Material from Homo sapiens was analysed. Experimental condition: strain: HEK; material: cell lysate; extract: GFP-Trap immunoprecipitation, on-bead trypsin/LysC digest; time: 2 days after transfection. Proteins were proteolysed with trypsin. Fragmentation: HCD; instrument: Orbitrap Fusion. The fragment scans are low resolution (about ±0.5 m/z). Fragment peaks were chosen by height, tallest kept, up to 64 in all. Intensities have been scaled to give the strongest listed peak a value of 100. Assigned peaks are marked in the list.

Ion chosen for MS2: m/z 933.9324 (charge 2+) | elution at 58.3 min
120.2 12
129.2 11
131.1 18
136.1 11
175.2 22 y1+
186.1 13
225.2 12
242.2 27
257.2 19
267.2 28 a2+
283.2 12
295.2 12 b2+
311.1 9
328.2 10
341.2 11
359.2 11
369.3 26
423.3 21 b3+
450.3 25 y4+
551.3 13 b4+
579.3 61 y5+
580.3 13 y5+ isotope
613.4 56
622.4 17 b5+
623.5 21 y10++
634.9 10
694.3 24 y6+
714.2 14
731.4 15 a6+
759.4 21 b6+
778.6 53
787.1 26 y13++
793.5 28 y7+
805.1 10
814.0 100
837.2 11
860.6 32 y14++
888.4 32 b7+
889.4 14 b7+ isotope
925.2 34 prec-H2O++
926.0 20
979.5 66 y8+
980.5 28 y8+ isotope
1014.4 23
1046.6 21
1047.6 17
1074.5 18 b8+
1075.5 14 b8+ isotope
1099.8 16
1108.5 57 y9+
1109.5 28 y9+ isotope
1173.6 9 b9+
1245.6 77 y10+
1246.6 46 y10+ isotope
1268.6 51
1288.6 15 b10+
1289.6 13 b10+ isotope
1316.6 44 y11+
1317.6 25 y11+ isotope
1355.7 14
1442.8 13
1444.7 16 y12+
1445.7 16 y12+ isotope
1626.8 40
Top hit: FFQQAHEWVDEGFAR
Certainty: confident, 99%
Mods: none
Chemical formula: C87H115N23O24
Share of listed intensity explained: 58%
Bond coverage: 12 of 14
Precursor neutral mass: 1865.850 Da
Residues the ladder does not order: G12-A14